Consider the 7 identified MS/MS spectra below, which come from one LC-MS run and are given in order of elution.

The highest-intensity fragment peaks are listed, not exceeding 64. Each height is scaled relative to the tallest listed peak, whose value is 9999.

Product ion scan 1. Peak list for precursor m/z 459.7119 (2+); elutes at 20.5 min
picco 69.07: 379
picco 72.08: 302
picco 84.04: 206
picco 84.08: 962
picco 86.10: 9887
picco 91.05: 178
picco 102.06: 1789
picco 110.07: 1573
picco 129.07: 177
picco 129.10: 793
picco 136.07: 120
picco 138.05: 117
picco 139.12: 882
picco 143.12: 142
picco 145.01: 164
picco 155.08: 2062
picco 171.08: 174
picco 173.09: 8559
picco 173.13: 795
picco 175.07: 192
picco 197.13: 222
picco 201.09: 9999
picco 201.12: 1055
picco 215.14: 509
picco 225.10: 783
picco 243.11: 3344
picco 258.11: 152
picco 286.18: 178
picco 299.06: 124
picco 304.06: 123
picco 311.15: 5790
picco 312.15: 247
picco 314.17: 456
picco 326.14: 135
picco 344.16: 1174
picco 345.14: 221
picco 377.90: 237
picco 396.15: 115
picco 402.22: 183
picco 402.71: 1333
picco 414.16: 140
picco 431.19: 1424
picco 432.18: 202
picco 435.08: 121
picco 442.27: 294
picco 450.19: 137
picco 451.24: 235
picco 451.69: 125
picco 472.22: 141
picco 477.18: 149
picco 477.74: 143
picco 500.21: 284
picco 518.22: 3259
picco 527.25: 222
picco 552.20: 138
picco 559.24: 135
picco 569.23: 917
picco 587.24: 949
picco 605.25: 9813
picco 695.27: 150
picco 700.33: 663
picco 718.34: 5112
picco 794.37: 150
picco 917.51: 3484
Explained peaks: 84.04 is imm. E-H2O; 86.10 is imm. L/I; 102.06 is imm. E; 110.07 is imm. H; 173.09 is a2; 175.07 is int(SS); 201.09 is b2; 225.10 is y2-H2O; 243.11 is y2; 286.18 is a3; 314.17 is b3; 326.14 is y3-H2O; 344.16 is y3; 431.19 is y4; 500.21 is y5-H2O; 518.22 is y5; 587.24 is y6-H2O; 605.25 is y6; 700.33 is y7-H2O; 718.34 is y7
First choice: AEISSSTSH
How sure: 0.99

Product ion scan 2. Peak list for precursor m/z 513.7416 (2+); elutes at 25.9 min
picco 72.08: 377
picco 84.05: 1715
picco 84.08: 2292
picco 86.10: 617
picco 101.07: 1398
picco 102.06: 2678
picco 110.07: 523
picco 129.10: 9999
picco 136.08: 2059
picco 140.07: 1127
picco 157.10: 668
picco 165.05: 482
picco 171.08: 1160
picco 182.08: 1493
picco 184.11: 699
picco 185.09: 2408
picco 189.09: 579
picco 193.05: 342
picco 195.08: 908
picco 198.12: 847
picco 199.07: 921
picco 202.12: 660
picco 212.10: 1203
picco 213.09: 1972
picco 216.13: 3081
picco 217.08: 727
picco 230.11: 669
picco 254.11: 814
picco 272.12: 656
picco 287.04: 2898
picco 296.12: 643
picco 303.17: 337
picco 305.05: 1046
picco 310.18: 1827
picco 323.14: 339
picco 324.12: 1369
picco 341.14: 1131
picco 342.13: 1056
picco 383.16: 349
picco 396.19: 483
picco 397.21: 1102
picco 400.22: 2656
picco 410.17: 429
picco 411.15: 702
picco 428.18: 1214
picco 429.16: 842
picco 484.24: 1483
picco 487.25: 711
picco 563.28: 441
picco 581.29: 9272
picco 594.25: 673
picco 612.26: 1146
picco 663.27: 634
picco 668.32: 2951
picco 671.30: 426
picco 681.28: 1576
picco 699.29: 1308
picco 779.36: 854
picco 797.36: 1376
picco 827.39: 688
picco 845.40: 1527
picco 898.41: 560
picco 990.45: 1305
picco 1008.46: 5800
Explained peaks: 84.05 is imm. E-H2O; 84.08 is imm. K-NH3; 101.07 is a1; 102.06 is imm. E; 136.08 is imm. Y; 157.10 is int(SP-CO); 182.08 is y1; 185.09 is int(SP); 189.09 is int(ES-CO); 198.12 is int(SK-H2O); 199.07 is int(ES-H2O); 202.12 is a2; 212.10 is b2-H2O; 213.09 is b2-NH3; 216.13 is int(SK); 217.08 is int(ES); 230.11 is b2; 254.11 is int(SPS-H2O); 272.12 is int(SPS); 303.17 is int(SSK); 310.18 is y2; 341.14 is b3-H2O; 342.13 is b3-NH3; 397.21 is y3; 400.22 is int(PSSK); 428.18 is b4-H2O; 429.16 is b4-NH3; 484.24 is y4; 563.28 is y5-H2O; 581.29 is y5; 612.26 is b6-H2O; 668.32 is y6; 699.29 is b7-H2O; 779.36 is y7-H2O; 797.36 is y7; 827.39 is b8-H2O; 845.40 is b8; 898.41 is y8
First choice: QTESPSSKY
How sure: 0.99

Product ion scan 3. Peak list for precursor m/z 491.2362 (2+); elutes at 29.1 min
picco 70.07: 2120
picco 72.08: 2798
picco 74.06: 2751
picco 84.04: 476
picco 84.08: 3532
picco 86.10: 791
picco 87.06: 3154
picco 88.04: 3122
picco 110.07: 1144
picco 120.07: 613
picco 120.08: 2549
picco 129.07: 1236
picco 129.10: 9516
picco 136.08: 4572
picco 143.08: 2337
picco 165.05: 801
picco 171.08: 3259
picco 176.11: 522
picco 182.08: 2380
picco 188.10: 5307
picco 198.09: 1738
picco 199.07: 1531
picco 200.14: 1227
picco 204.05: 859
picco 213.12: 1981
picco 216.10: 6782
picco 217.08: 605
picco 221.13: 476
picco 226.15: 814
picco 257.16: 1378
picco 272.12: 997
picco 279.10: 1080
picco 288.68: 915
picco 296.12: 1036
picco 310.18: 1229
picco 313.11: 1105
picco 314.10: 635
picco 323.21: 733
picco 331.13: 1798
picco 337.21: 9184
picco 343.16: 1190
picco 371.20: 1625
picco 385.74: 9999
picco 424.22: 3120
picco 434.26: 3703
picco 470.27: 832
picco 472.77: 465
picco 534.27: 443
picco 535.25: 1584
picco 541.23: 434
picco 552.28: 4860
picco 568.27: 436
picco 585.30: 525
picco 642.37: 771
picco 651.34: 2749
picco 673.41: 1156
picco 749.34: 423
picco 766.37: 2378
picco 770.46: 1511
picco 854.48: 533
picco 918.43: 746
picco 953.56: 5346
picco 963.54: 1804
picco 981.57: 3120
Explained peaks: 72.08 is imm. V; 74.06 is imm. T; 84.08 is imm. K-NH3; 87.06 is a1; 88.04 is imm. D; 136.08 is imm. Y; 182.08 is y1; 188.10 is a2; 198.09 is b2-H2O; 199.07 is b2-NH3; 216.10 is b2; 257.16 is int(GAK); 272.12 is int(DVG); 279.10 is y2-NH3; 296.12 is y2; 313.11 is b3-H2O; 314.10 is b3-NH3; 331.13 is b3; 343.16 is int(DVGA); 371.20 is int(GAKN); 424.22 is y3; 535.25 is y5-NH3; 541.23 is b6-NH3; 552.28 is y5; 651.34 is y6; 749.34 is y7-NH3; 766.37 is y7
First choice: NTDVGAKNY
How sure: 0.99

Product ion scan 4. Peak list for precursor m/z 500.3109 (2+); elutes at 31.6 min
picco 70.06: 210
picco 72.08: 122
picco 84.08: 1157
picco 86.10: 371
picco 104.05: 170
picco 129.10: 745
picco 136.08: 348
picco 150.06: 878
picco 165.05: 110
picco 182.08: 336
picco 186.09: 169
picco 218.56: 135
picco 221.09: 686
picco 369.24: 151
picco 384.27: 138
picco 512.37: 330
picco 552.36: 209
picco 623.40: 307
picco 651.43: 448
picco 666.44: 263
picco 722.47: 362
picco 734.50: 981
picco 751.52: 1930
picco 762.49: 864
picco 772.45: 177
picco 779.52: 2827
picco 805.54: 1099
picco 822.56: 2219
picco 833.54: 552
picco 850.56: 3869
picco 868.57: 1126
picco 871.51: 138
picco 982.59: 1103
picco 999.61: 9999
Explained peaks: 70.06 is imm. P; 72.08 is imm. V; 84.08 is imm. K-NH3; 86.10 is imm. L/I; 104.05 is imm. M; 150.06 is y1; 221.09 is y2; 384.27 is b3; 512.37 is b4; 666.44 is b6; 751.52 is a7; 762.49 is b7-NH3; 772.45 is y7; 779.52 is b7; 822.56 is a8; 833.54 is b8-NH3; 850.56 is b8; 871.51 is y8; 999.61 is precursor
First choice: KVRKPGIAM
How sure: 0.99

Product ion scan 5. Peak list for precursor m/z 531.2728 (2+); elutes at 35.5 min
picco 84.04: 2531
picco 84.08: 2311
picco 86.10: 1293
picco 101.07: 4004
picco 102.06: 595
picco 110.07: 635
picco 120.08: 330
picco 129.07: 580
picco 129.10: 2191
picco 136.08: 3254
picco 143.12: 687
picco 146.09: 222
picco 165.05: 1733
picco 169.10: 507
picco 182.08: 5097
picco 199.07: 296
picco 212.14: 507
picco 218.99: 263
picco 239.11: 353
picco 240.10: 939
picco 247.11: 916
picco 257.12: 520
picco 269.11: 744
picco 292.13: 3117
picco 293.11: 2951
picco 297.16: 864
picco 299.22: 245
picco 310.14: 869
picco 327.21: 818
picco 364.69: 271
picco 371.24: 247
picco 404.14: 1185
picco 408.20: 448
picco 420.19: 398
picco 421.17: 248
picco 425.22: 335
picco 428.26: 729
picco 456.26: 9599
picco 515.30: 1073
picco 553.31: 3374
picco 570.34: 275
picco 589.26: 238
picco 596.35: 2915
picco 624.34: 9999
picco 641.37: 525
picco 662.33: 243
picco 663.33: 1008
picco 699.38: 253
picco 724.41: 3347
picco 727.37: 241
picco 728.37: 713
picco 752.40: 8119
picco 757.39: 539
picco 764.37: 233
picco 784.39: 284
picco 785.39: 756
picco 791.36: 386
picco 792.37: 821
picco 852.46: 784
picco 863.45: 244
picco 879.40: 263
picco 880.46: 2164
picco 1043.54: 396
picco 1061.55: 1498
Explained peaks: 84.04 is imm. E-H2O; 101.07 is imm. Q; 102.06 is imm. E; 136.08 is imm. Y; 169.10 is int(PA); 182.08 is y1; 257.12 is int(QQ); 292.13 is y2-H2O; 293.11 is y2-NH3; 297.16 is int(PAQ); 299.22 is a3; 310.14 is y2; 327.21 is b3; 420.19 is y3-H2O; 421.17 is y3-NH3; 428.26 is a4; 456.26 is b4; 553.31 is b5; 589.26 is y5-NH3; 596.35 is a6; 624.34 is b6; 724.41 is a7; 752.40 is b7; 880.46 is b8
First choice: RAVEPAQQY
How sure: 0.99

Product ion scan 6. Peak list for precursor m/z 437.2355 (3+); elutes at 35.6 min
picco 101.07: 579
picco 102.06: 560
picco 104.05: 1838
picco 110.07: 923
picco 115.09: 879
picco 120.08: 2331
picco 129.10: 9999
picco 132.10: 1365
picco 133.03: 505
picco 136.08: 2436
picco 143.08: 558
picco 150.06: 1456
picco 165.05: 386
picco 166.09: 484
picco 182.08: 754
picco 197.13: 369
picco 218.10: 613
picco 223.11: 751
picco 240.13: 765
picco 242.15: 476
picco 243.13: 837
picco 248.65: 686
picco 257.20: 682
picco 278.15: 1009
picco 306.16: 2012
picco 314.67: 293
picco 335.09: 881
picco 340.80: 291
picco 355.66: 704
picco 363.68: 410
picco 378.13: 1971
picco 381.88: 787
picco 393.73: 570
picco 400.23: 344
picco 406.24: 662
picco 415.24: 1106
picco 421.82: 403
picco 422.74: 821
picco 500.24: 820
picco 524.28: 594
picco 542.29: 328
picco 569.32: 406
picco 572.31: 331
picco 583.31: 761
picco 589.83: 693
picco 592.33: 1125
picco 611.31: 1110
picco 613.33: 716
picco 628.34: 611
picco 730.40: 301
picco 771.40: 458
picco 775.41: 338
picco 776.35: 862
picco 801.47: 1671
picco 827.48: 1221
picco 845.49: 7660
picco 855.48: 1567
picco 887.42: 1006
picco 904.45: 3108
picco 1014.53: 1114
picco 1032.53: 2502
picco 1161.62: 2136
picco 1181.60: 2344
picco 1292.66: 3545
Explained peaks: 102.06 is imm. E; 104.05 is imm. M; 120.08 is imm. F; 150.06 is y1; 248.65 is b4-NH3²⁺; 278.15 is y2; 306.16 is b5-NH3²⁺; 314.67 is b5²⁺; 378.13 is int(DDF); 406.24 is y3; 500.24 is int(LRDD); 572.31 is b9-NH3²⁺; 611.31 is b5-NH3; 628.34 is b5; 775.41 is b6; 887.42 is b7-NH3; 904.45 is b7; 1014.53 is b8-H2O; 1032.53 is b8; 1181.60 is y9
First choice: KLRDDFEKKM
How sure: 0.99

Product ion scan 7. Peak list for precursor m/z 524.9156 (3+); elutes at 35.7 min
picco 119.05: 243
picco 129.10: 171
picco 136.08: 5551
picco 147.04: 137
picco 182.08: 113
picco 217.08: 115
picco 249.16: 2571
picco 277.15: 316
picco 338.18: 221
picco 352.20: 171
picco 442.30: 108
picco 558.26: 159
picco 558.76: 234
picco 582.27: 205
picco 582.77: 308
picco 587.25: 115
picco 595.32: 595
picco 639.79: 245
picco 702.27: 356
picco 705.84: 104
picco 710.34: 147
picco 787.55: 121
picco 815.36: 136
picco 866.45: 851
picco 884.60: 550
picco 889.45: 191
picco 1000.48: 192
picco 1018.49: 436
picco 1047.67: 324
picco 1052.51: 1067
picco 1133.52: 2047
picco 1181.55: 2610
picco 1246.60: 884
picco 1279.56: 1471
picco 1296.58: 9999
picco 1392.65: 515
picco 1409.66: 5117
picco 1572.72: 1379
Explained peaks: 136.08 is imm. Y; 182.08 is y1; 249.16 is a2; 277.15 is b2; 338.18 is y2; 582.27 is y9-H2O²⁺; 582.77 is y9-NH3²⁺; 595.32 is y4; 639.79 is y10-H2O²⁺; 710.34 is y5; 866.45 is y6; 1052.51 is y8; 1181.55 is y9; 1279.56 is y10-NH3; 1296.58 is y10; 1392.65 is y11-NH3; 1409.66 is y11; 1572.72 is precursor
First choice: YLDEADRDKERY
How sure: 0.99

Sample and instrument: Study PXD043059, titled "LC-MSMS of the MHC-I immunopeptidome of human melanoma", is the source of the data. Derived from Homo sapiens. Sample conditions: extract: MHC class I immunoprecipitated peptides. Protease treatment was omitted before the peptides were measured. Instrument: orbitrap.